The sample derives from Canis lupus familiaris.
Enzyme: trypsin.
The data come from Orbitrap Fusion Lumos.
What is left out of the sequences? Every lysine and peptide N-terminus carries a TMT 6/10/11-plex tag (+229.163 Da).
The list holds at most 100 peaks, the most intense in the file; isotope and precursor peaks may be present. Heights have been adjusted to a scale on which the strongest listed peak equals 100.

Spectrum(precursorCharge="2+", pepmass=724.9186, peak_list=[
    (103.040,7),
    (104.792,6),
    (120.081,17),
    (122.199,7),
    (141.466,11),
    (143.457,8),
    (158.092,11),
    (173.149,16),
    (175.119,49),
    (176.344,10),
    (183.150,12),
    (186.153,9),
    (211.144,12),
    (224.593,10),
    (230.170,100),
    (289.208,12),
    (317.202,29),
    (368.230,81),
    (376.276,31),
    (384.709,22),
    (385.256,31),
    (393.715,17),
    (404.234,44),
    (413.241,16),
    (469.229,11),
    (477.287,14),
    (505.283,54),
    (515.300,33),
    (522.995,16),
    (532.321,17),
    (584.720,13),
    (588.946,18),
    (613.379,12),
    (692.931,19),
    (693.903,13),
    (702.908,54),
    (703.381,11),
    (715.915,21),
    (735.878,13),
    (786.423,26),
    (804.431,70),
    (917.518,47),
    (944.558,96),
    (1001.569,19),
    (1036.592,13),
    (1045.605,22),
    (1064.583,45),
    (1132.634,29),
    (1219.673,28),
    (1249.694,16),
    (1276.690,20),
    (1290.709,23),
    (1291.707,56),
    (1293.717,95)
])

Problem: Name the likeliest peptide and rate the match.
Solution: SSTPTTIFPIR [0.99]

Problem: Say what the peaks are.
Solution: imm. F (120.081), y_1-NH3 (158.092), y_1 (175.119), internal PI-CO (183.150), internal PI (211.144), cleaved tag (230.170), a_1 (289.208), b_1 (317.202), y_3-NH3 (368.230), y_3 (385.256), b_2 (404.234), internal PTTI (413.241), a_3 (477.287), b_3 (505.283), y_4-NH3 (515.300), y_4 (532.321), b_5 (703.381), prec-H2O^2 (715.915), b_6-H2O (786.423), b_6 (804.431), b_7 (917.518), y_8 (944.558), a_8 (1036.592), y_9 (1045.605), b_8 (1064.583), y_10 (1132.634)

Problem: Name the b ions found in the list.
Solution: b1, b2, b3, b5, b6, b7 and b8.

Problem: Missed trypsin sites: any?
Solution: There are none.